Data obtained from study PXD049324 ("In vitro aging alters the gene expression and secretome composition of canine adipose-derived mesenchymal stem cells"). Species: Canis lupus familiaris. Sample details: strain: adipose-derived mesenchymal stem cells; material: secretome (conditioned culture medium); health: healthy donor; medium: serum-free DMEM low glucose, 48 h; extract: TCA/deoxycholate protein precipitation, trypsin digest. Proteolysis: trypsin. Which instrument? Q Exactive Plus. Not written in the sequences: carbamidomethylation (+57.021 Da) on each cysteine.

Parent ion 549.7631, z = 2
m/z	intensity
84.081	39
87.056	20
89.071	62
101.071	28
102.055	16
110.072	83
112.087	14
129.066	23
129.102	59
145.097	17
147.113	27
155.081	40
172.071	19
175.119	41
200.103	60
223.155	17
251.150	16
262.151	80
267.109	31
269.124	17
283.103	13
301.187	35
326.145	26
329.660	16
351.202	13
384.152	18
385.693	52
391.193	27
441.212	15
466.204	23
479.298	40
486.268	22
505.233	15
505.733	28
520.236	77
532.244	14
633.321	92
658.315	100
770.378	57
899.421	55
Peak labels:
101.071,immonium Q
102.055,immonium E
110.072,immonium H
112.087,immonium R-NH3
175.119,y1
200.103,b2
223.155,int(HI-CO)
251.150,int(HI)
262.151,y2
267.109,int(EH)
385.693,y6^2
391.193,y3
441.212,y7-H2O^2
466.204,b4
505.233,y8-H2O^2
505.733,y8-NH3^2
520.236,y4
633.321,y5
770.378,y6
899.421,y7
First choice: AQEHIEESR (confidence 99%)
PTMs: none; Chemical formula: C44H71N15O18; Calculated monoisotopic mass: 1097.5102 Da; Precursor error: +1.4 ppm; Bond coverage: 7 of 8; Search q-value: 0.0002; Residues the ladder does not order: A1-Q2